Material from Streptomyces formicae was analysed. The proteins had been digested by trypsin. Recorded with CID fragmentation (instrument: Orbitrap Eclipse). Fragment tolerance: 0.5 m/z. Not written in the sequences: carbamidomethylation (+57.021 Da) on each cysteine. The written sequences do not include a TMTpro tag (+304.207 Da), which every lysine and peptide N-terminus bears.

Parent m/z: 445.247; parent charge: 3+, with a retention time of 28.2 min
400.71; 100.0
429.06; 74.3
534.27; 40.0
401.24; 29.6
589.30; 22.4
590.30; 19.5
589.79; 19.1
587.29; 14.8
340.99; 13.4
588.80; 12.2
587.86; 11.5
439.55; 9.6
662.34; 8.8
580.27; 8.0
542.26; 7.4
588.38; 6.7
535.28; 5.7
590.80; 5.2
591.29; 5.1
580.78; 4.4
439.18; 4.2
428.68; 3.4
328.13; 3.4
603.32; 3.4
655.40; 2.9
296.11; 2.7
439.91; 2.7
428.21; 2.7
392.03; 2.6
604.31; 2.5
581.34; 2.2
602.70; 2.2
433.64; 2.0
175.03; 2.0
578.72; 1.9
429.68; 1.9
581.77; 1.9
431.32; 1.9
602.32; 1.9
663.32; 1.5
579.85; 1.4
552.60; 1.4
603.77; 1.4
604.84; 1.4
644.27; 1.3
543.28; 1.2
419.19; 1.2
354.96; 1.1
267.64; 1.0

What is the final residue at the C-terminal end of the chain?
Arginine, i.e. R.

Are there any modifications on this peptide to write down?
Modifications to report: none.

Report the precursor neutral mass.
1332.719 Da, i.e. (m/z − 1.00728) × 3.

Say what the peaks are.
400.71 (y7(2+)) | 428.21 (y3-NH3) | 439.55 (parent-H2O(3+)) | 534.27 (b2) | 535.28 (b2 M+1) | 580.27 (b8(2+)) | 662.34 (b4) | 663.32 (b4 M+1)

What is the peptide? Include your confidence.
NDGALNNRR (99%)

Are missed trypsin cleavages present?
The missed-cleavage count is 1, with no cut after R8.

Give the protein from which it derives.
Putative carboxypeptidase (KY5_7109, A0A291QKS6), residues 293 to 301.

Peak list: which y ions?
y7.

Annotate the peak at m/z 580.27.
m/z 580.27 is assigned as b8(2+), that is, the first 8 residues (NDGALNNR), charge 2+.